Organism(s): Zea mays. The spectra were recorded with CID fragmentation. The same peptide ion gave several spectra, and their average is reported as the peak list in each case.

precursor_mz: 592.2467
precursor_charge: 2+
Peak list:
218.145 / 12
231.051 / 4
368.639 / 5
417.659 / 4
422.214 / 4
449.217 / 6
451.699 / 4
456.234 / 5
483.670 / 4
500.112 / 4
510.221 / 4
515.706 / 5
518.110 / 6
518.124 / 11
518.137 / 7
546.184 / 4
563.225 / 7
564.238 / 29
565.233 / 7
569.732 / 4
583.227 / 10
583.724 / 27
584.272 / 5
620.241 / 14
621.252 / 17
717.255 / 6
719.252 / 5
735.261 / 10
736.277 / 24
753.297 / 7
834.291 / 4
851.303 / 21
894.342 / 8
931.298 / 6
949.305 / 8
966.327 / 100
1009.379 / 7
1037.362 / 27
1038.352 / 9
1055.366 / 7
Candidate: RYEDGDDDAK (prob. 99%)
Modifications: none | Intensity explained: 79% | Order not fixed by the main ion series: R1-E3
Ions assigned:
ion	m/z
y2	218.145
y5	563.225
y6	620.241
y7	735.261
b3	449.217
b4	564.238
b5	621.252
b6	736.277
b6(2+)	368.639
b7	851.303
b8	966.327
b8(2+)	483.670
b9	1037.362
y5-NH3	546.184
y7-H2O	717.255
y9-H2O	1009.379
b6-NH3	719.252
b7-NH3	834.291
b8-NH3	949.305
precursor-H2O(2+)	583.227
precursor-NH3(2+)	583.724
b4 13C	565.233
b9 13C	1038.352